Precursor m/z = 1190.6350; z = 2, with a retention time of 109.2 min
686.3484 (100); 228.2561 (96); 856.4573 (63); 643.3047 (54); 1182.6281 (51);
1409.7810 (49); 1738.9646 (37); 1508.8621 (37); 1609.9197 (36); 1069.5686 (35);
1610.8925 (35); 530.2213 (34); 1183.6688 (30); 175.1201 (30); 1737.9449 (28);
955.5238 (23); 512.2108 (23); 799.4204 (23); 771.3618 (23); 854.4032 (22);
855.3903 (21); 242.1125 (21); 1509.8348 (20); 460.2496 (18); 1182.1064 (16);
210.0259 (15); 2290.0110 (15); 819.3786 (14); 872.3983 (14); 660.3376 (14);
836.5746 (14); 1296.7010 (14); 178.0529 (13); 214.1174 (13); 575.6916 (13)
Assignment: [Carbamidomethyl]-SPSSNLQTVNILNVGLPELGDR (70%); else other (30%)
Peak labels: 175.1201: y1, 460.2496: y4, 686.3484: y6, 799.4204: y7, 856.4573: y8, 955.5238: y9, 1069.5686: y10, 1182.6281: y11, 1409.7810: y13, 1508.8621: y14, 1609.9197: y15, 1737.9449: y16, 242.1125: b2, 530.2213: b5, 643.3047: b6, 771.3618: b7, 872.3983: b8, 512.2108: b5-H2O, 854.4032: b8-H2O, 855.3903: b8-NH3, 214.1174: a2, 1182.1064: p-NH3^2

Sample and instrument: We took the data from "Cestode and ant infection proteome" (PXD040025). organism=Temnothorax nylanderi. Enzyme used for proteolysis: trypsin. Fragmentation by HCD; spectra measured on Q Exactive HF.